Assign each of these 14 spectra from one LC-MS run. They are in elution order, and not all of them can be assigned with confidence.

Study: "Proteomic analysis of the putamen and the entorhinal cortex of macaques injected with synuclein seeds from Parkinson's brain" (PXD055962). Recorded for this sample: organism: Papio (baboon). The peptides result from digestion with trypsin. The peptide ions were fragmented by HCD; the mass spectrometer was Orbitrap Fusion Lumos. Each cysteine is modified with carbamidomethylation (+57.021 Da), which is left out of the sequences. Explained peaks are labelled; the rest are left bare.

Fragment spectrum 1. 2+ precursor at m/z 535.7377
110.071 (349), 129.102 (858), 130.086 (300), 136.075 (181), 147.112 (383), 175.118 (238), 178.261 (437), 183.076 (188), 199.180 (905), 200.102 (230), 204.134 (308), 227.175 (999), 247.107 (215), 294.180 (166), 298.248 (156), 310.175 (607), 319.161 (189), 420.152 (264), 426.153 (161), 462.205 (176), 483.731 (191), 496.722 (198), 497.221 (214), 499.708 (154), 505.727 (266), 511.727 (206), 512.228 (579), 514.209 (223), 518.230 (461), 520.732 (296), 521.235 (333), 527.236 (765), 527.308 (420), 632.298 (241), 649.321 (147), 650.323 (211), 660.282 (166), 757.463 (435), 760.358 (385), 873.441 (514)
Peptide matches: unknown

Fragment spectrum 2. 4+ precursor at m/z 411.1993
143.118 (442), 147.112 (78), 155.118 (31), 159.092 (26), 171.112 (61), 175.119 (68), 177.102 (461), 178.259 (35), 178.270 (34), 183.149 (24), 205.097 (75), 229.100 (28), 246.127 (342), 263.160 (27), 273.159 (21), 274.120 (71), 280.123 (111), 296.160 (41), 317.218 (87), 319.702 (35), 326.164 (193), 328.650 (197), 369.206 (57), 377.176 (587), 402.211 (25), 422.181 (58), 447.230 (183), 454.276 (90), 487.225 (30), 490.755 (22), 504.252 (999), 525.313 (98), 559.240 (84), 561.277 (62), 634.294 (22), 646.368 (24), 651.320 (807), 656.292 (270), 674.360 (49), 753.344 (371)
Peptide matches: no reliable match

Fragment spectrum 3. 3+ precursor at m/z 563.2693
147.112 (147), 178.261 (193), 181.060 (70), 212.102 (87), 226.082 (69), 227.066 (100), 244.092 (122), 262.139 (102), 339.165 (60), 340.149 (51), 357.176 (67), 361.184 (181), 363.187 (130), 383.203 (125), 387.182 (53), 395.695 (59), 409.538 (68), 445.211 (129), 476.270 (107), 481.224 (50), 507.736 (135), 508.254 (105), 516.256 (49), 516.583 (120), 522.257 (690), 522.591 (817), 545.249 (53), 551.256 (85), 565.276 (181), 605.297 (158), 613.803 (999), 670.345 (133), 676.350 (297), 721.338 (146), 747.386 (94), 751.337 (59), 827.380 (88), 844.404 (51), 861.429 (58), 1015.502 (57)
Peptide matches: no reliable match

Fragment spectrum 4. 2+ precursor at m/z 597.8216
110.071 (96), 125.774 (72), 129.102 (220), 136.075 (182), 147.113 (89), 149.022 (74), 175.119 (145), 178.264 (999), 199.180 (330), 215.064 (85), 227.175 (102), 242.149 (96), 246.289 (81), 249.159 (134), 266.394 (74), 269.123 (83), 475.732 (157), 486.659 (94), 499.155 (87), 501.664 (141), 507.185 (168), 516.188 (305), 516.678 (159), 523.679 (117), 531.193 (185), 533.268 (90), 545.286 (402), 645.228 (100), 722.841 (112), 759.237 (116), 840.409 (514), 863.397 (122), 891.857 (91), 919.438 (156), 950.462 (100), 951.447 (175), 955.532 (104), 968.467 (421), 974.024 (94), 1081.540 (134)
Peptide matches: no reliable match

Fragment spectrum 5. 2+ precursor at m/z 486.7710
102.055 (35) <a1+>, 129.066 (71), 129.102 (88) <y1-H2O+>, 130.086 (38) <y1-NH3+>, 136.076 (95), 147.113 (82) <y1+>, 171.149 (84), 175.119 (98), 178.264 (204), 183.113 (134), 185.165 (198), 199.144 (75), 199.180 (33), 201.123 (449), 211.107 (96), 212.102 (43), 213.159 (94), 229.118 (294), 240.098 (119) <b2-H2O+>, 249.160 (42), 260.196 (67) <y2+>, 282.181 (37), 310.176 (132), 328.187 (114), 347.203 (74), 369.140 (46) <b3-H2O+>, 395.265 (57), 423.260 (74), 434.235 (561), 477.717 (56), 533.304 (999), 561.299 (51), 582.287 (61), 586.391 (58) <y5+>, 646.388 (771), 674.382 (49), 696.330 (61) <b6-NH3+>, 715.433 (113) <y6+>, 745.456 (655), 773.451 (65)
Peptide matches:
1) EQEVNILK (prob. 80%)
Probable co-eluting peptide: EVVIVSATR, charge 2, m/z 487.29; its peaks: y1+ 175.119, b2+ 229.118, b3+ 328.187, y3+ 347.203, y4+ 434.235, y5+ 533.304, y6+ 646.388, y7+ 745.456

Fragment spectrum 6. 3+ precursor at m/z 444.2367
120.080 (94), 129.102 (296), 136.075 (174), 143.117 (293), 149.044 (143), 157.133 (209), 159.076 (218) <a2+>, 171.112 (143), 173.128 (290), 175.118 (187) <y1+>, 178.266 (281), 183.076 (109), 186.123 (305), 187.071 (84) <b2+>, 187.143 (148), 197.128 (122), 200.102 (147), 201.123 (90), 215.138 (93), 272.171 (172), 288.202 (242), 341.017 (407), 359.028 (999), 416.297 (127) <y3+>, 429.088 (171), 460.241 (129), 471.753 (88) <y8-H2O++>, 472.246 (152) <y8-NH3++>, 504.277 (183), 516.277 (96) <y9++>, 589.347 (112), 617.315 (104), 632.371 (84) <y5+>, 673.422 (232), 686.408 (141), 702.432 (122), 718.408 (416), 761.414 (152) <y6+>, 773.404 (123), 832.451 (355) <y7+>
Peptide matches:
1) DAIAQAETDLKR (prob. 99%)
Calculated monoisotopic mass: 1329.6888 Da; Bonds covered: 7 of 11

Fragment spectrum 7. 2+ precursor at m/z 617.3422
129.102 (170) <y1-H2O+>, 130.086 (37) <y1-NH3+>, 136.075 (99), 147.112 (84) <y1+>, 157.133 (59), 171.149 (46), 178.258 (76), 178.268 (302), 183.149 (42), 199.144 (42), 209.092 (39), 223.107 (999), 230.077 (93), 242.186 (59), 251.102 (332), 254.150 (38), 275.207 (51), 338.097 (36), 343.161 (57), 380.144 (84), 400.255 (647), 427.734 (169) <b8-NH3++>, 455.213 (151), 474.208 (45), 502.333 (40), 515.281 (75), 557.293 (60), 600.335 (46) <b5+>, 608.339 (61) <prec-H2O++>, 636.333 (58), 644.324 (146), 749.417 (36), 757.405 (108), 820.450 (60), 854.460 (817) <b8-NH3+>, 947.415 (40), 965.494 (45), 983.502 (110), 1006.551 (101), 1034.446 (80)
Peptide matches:
1) TRTLQALSSEK (prob. 55%)
Probable co-eluting peptide: SYEPLEDPGVK, charge 2, m/z 617.30; its peaks: b2+ 251.102, b3+ 380.144, y4+ 400.255, y5+ 515.281, y6+ 644.324, y7+ 757.405, y9+ 983.502

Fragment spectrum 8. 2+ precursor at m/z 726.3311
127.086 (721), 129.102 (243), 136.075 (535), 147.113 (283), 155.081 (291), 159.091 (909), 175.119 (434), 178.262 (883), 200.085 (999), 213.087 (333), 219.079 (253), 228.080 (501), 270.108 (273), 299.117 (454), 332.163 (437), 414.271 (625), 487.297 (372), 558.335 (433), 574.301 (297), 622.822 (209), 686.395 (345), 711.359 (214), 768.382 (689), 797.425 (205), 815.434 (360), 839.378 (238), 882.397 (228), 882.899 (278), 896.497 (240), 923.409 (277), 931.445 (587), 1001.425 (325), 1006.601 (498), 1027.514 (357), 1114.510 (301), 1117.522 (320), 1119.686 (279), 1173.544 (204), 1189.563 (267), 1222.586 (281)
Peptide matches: no reliable match

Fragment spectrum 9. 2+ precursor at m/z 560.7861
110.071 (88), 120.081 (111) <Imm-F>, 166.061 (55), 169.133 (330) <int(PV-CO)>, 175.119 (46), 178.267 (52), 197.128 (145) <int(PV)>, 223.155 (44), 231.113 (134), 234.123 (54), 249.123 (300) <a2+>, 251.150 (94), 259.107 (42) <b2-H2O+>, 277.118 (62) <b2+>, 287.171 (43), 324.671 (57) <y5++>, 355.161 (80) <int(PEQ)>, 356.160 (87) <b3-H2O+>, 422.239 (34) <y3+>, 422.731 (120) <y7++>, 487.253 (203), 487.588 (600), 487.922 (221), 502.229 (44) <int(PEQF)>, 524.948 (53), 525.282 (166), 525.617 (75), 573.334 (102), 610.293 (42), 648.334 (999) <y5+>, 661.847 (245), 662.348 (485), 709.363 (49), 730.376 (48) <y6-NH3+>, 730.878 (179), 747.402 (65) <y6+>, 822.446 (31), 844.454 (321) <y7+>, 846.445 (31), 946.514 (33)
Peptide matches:
1) EFPVPEQFK (prob. 99%)
Calculated monoisotopic mass: 1119.5601 Da; Bonds covered: 4 of 8

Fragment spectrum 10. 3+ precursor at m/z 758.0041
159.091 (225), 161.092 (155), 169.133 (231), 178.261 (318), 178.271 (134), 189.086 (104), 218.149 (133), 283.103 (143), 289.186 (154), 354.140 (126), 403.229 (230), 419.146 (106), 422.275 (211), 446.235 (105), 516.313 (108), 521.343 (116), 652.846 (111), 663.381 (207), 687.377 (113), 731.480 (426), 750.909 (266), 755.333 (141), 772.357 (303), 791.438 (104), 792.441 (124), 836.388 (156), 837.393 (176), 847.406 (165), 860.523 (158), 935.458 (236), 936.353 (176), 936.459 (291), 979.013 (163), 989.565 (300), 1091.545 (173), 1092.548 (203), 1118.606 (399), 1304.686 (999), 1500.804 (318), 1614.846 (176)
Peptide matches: no reliable match

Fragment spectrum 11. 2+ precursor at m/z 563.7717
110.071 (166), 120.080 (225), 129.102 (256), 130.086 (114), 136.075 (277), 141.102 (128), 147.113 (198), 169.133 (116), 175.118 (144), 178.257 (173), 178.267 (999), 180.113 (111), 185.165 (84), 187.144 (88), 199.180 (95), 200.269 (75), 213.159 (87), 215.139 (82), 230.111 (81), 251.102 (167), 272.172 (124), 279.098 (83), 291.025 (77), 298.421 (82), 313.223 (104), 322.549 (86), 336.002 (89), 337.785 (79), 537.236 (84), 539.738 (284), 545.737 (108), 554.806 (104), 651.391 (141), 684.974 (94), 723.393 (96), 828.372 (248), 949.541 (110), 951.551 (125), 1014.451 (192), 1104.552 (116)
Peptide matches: unknown

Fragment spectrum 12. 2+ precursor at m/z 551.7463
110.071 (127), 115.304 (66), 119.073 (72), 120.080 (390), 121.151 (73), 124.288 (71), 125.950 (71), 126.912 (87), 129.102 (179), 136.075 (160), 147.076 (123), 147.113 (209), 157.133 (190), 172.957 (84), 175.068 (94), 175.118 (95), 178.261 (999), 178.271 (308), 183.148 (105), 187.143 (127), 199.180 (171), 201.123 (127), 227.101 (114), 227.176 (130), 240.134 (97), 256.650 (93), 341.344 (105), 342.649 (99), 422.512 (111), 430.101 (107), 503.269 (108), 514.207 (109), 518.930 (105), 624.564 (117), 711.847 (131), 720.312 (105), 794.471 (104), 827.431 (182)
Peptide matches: none found

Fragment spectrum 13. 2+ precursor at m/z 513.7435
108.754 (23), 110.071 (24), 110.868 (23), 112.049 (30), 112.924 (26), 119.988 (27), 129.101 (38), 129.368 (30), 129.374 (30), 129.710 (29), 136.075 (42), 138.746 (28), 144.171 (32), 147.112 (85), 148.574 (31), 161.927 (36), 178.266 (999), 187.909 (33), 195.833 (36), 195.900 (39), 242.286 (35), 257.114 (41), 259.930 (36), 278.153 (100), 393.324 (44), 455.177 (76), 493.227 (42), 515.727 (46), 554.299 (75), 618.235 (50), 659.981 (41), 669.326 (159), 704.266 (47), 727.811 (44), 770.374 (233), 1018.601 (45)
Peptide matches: no peptide assigned

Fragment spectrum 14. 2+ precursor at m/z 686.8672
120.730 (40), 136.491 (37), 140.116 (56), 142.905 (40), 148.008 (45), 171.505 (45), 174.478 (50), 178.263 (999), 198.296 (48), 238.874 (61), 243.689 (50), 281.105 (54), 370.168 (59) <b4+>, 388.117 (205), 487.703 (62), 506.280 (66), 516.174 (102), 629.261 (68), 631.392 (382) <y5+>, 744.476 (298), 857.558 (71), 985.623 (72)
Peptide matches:
1) NTPGSTPSRKATR (prob. 60%)